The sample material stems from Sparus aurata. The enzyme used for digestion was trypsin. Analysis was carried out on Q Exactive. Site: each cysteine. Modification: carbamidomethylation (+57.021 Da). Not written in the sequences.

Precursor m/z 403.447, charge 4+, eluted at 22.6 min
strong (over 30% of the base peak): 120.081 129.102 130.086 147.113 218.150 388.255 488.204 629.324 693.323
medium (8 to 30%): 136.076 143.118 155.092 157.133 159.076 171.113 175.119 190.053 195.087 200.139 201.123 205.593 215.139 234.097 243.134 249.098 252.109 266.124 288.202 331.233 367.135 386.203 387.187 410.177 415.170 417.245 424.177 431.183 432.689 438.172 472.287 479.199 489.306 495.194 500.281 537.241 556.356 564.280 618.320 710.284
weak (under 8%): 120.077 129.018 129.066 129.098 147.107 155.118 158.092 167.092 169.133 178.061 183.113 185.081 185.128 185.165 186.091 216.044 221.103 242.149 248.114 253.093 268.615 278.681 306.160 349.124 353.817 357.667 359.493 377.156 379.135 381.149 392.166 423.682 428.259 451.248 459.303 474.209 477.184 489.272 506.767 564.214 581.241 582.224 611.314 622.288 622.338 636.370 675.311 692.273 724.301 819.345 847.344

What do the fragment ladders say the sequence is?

Precursor: m/z 403.447; charge: 4+; neutral mass: 1609.759 Da.

Take water plus a proton (19.018) as the start and read the y series from the C-terminus:
y1 147.113: +128.095 = K
y2 218.150: +71.037 = A
y3 331.233: +113.083 = L/I
y4 388.255: +57.022 = G
y5 489.306: +101.051 = T
y6 636.370: +147.064 = F
Gap from the last y ion to MH+: 974.40 = an unassigned stretch

b ions in order from the N-terminus, measured from a proton (1.007):
b ion 252.109: +251.102 = possibly H + N
b ion 367.135: +115.026 = D
b ion 438.172: +71.037 = A
b ion 495.194: +57.022 = G
b ion 582.224: +87.030 = S
b ion 710.284: +128.060 = Q
b ion 847.344: +137.060 = H

Across the two ladders, b 847.344 to the complement of y 636.370: 128.06 = Q

That gives <gap 251.102>DAGSQHQFTGLAK; these steps do not settle the rest. Leu and Ile weigh the same, so both are written L.

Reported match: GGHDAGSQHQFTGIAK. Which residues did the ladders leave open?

251.102 Da is GGH, whose residues add up to 251.102.
Whole peptide: calculated 1609.760 Da, measured 1609.759.

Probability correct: 99%
What each peak is: immonium F (120.081), y2 (218.150), y1-H2O (129.102), y1 (147.113), y4 (388.255), y1-NH3 (130.086), b10^2 (488.204), internal GI-CO (143.118), b4 (367.135), b3 (252.109), internal QH (266.124), internal GI (171.113), b5 (438.172), b10-H2O^2 (479.199), a5 (410.177), y2-H2O (200.139), internal GH (195.087), b8 (710.284), y5 (489.306), b6 (495.194), b3-H2O (234.097), internal IA-CO (157.133), b9^2 (424.177), y3 (331.233), y2-NH3 (201.123), internal TG (159.076), b9-H2O^2 (415.170), internal HD (253.093), internal GH-CO (167.092), y6 (636.370), b8-H2O (692.273), b9 (847.344), y8^2 (451.248), internal GIA (242.149), b7 (582.224), b4-H2O (349.124), a9 (819.345), internal IA (185.128), y9-NH3^2 (506.767), internal AG (129.066), b6-H2O (477.184), b7-H2O (564.214), internal GHDA (381.149)